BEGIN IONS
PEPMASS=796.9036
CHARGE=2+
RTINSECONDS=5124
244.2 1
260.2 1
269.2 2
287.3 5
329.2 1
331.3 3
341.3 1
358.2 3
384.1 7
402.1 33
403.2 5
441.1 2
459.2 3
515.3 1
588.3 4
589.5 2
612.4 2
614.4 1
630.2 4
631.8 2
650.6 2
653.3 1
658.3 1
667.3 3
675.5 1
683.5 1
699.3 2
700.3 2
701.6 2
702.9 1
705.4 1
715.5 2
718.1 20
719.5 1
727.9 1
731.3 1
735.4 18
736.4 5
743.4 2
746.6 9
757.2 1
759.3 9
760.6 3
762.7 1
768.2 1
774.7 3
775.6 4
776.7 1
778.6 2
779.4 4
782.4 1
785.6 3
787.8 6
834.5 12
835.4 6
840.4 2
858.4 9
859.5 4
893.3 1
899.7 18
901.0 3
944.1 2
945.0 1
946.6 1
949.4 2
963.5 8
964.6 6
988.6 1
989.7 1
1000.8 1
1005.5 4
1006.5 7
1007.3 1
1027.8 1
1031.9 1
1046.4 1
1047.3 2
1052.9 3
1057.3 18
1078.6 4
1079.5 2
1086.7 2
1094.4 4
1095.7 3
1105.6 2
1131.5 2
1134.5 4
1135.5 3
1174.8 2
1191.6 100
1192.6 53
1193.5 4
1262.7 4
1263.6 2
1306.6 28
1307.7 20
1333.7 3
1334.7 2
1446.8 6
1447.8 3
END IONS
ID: TGKDPMEVFEQALK
Reliability: 99%
Elemental formula: C70H113N17O23S; Mass error: +0.7 ppm; Explained intensity: 70%; Cleavages seen: 12 of 13; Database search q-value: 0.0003; From protein: Small ribosomal subunit protein uS7 (rpsG, A0A7V9Z9X6); Order not shown by the fragments: L13-K14
Fragment annotation:
* 331.3 = y_3 +ALK
* 459.2 = y_4 +Q
* 588.3 = y_5 +E
* 735.4 = y_6 +F
* 834.5 = y_7 +V
* 963.5 = y_8 +E
* 1094.4 = y_9 +M
* 1191.6 = y_10 +P
* 1306.6 = y_11 +D
* 718.1 = y_12++ +K
* 746.6 = y_13++ +G
* 287.3 = b_3 +TGK
* 402.1 = b_4 +D
* 630.2 = b_6 +PM
* 759.3 = b_7 +E
* 858.4 = b_8 +V
* 1005.5 = b_9 +F
* 1134.5 = b_10 +E
* 1262.7 = b_11 +Q
* 1333.7 = b_12 +A
* 384.1 = b_4-H2O
* 840.4 = b_8-H2O
* 403.2 = b_4 isotope
* 589.5 = y_5 isotope
* 736.4 = y_6 isotope
* 835.4 = y_7 isotope
* 859.5 = b_8 isotope
* 964.6 = y_8 isotope
* 1135.5 = b_10 isotope
* 1192.6 = y_10 isotope
* 1263.6 = b_11 isotope
* 1307.7 = y_11 isotope
* 1334.7 = b_12 isotope

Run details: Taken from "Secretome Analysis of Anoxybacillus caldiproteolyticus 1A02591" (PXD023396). Organism: Thermaerobacillus caldiproteolyticus. Experimental condition: strain: 1A02591; material: culture supernatant (secretome); medium: casein medium (0.3% casein, 0.2% yeast extract, artificial seawater, pH 7.5); time: 12 h growth at 55°C; extract: TCA/acetone precipitated proteins, trypsin digest; genome: JAEILW000000000. Enzyme: trypsin. MS2 spectra: CID, acquired on LTQ Orbitrap Elite. Expect fragment mass errors of up to 0.5 m/z.